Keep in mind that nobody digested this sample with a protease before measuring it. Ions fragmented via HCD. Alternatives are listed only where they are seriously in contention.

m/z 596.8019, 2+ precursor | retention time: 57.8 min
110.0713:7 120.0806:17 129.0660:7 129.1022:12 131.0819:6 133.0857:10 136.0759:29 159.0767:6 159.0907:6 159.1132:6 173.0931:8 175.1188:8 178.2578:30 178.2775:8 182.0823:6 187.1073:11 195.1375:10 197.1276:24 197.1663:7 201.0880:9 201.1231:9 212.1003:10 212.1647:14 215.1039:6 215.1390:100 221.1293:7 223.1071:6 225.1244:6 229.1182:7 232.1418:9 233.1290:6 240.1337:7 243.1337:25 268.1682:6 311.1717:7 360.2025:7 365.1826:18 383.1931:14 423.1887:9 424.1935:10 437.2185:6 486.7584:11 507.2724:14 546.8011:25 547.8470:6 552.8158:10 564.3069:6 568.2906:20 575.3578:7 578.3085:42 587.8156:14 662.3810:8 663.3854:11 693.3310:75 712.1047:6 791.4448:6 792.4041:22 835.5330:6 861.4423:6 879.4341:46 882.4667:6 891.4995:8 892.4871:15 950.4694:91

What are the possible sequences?
1) EIASVDAFQGR: confident, 99%

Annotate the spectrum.
215.1390	a2
950.4694	y9
693.3310	y6
879.4341	y8
578.3085	y5
243.1337	b2
792.4041	y7
120.0806	F immonium
507.2724	y4
383.1931	b4-18
187.1073	int SV
232.1418	y2
175.1188	y1
360.2025	y3
225.1244	b2-18
131.0819	int AS-28
159.1132	int SV-28
159.0767	int AS
215.1039	int VD